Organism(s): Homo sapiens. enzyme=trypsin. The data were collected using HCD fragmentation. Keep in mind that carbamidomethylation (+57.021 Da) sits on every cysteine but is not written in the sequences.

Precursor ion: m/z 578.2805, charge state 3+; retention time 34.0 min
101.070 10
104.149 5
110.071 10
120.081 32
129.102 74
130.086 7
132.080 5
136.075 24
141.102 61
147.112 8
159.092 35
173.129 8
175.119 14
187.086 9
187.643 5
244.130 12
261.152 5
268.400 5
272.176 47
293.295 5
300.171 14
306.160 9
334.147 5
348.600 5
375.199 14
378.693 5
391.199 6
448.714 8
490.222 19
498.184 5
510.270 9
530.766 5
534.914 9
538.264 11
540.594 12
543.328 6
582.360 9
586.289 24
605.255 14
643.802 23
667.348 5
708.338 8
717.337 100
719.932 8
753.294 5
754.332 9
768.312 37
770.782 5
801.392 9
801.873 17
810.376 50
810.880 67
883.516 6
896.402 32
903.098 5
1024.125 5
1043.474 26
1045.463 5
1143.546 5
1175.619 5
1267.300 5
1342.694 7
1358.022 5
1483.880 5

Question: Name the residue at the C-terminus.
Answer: It is arginine (R).

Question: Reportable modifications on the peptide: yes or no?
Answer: No reportable modification.

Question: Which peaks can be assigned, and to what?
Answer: 120.08 (imm. F), 136.08 (imm. Y), 159.09 (imm. W), 175.12 (y1), 244.13 (int(DK)), 272.18 (a2), 300.17 (b2), 375.20 (y3), 391.20 (int(FDK)), 448.71 (y7(2+)), 490.22 (y4), 538.26 (int(FDKF)), 586.29 (y9(2+)), 605.26 (y5), 643.80 (y10(2+)), 708.34 (y11-H2O(2+)), 717.34 (y11(2+)), 768.31 (y6), 801.87 (y12-NH3(2+)), 810.38 (y12(2+)), 810.88 (y12(2+) M+1), 896.40 (y7), 1043.47 (y8)

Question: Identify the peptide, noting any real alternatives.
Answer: IWFDKFKYDDAER (secure, 99%)

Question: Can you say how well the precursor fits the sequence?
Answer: The calculated value is m/z 578.2825, and the resulting error is -3.5 ppm.

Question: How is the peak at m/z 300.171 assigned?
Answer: The ion at m/z 300.171 is b2, corresponding to the first 2 residues (IW), charge 1+.

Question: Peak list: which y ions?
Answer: y1, y3, y4, y5, y6, y7, y8, y9, y10, y11 and y12.

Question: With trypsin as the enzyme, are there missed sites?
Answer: Missed sites: 2, after K5 and K7.